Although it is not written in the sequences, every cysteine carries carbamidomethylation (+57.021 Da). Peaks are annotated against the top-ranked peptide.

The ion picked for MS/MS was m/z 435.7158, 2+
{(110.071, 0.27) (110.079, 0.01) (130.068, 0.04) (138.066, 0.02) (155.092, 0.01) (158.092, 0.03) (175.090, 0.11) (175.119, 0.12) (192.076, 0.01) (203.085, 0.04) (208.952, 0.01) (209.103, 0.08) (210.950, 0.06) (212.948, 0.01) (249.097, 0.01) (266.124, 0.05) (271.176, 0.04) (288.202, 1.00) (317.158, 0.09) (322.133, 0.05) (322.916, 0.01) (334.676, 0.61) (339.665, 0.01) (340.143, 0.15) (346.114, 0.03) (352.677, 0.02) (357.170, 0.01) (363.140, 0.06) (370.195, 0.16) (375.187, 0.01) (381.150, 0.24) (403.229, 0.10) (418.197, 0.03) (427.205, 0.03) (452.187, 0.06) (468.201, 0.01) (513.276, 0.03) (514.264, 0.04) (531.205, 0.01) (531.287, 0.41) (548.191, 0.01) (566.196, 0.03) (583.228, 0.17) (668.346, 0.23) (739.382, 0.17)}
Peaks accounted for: imm(H) (110.071), y1-NH3 (158.092), a2 (175.090), y1 (175.119), b2 (203.085), internal-AH (209.103), internal-HQ (266.124), y2-NH3 (271.176), y2 (288.202), b3-H2O (322.133), y5++ (334.676), b3 (340.143), y6++ (370.195), internal-HQD (381.150), y3 (403.229), p-NH3++ (427.205), internal-AHQD (452.187), b4 (468.201), y4-H2O (513.276), y4-NH3 (514.264), y4 (531.287), b5-NH3 (566.196), b5 (583.228), y5 (668.346), y6 (739.382)
Shortlist:
* MAHQDLR (0.99)
Calculated mass: 869.4178 Da | Error: -0.8 ppm | Backbone bonds with an ion: 6 of 6 | Protein match: Histone-lysine N-methyltransferase EHMT1 (EHMT1, Q9H9B1) | Measured neutral mass: 869.417 Da | Stretches of unproven order: none

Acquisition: The sample was sourced from Homo sapiens. The fragments were produced by HCD.